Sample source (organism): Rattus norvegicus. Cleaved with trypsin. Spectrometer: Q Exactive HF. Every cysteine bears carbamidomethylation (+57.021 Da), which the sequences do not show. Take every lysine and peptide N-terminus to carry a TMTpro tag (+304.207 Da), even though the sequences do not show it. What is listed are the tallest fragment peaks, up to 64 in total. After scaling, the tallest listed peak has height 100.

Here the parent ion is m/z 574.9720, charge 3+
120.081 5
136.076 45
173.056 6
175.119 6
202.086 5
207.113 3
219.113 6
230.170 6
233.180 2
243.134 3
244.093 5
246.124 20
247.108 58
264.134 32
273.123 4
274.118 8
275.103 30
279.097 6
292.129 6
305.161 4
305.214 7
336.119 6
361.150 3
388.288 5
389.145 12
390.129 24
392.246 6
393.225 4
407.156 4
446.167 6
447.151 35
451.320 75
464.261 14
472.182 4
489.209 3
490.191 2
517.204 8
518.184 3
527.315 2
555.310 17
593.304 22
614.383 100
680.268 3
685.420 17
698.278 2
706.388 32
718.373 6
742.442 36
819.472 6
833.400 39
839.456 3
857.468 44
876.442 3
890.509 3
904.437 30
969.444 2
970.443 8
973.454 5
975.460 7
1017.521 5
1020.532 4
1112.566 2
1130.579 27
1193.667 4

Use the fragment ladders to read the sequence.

From precursor m/z 574.9720 and charge 3+, the neutral mass comes to 1721.894 Da.

For the y series, read from the C-terminus and start from water plus a proton (19.018):
y1 175.119: +156.101 = R
y3 393.225: +218.106 = a gap that could be A + F
y4 464.261: +71.036 = A
y5 593.304: +129.043 = E
y6 706.388: +113.084 = L/I
y7 819.472: +113.084 = L/I
y8 890.509: +71.037 = A
Going from the last y ion to the whole peptide (MH+): 832.39 = a gap, left open

Take a proton (1.007) as the start and read the b series from the N-terminus:
b1 392.246: +391.239 = S with the terminal +304.21
b2 555.310: +163.064 = Y
b3 718.373: +163.063 = Y
b4 833.400: +115.027 = D
b5 904.437: +71.037 = A
b6 1017.521: +113.084 = L/I

Together the steps give SYYDALLEA[218.106 Da]R, with each open stretch written as its mass. Any L could be I.

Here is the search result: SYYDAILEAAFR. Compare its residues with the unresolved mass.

Gap 218.106 -> AF (218.106)
Whole peptide: calculated 1721.895 Da, measured 1721.894.

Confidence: 99%
Peak assignments: 120.081 -> immonium F | 136.076 -> immonium Y | 175.119 -> y_1 | 305.161 -> y_2-NH3 | 305.214 -> tag ion | 392.246 -> b_1 | 393.225 -> y_3 | 464.261 -> y_4 | 527.315 -> a_2 | 555.310 -> b_2 | 593.304 -> y_5 | 706.388 -> y_6 | 718.373 -> b_3 | 819.472 -> y_7 | 833.400 -> b_4 | 876.442 -> a_5 | 890.509 -> y_8 | 904.437 -> b_5 | 1017.521 -> b_6